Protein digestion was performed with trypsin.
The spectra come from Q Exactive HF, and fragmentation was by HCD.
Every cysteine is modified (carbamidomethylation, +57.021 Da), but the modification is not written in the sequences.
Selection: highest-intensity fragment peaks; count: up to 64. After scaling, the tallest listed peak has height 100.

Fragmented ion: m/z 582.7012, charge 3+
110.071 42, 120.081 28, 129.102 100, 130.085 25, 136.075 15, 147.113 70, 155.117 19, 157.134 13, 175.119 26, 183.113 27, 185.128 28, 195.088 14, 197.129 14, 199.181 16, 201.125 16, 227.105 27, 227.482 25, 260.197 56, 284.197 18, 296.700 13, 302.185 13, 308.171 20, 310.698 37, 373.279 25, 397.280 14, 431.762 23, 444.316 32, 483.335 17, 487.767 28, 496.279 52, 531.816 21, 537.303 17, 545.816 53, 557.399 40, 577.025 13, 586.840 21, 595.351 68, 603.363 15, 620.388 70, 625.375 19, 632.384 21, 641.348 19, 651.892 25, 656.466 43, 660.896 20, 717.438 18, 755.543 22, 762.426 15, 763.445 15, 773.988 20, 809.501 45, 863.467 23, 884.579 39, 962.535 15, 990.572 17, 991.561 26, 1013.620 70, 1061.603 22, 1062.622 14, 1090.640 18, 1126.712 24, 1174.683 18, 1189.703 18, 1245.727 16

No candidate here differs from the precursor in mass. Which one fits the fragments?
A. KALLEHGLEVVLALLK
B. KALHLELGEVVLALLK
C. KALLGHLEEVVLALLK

C. Matching the b and y ions to the spectrum gives 20 for A, 19 for B and 26 for C.

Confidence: very high, 99%
Peak labels: 147.113 (y1); 260.197 (y2); 373.279 (y3); 444.316 (y4); 557.399 (y5); 656.466 (y6); 755.543 (y7); 884.579 (y8); 1013.620 (y9); 1126.712 (y10); 632.384 (y11++); 660.896 (y12++); 717.438 (y13++); 773.988 (y14++); 809.501 (y15++); 483.335 (b5); 620.388 (b6); 310.698 (b6++); 431.762 (b8++); 991.561 (b9); 496.279 (b9++); 1090.640 (b10); 545.816 (b10++); 1189.703 (b11); 595.351 (b11++); 651.892 (b12++); 129.102 (y1-H2O); 130.085 (y1-NH3); 183.113 (b2-NH3); 603.363 (b6-NH3); 302.185 (b6-NH3++); 487.767 (b9-NH3++); 537.303 (b10-NH3++); 586.840 (b11-NH3++); 577.025 (parent-NH3+++); 157.134 (int. AL-CO); 185.128 (int. AL); 195.088 (int. GH); 284.197 (int. LLG); 308.171 (int. LGH); 397.280 (int. VLAL); 110.071 (H immonium)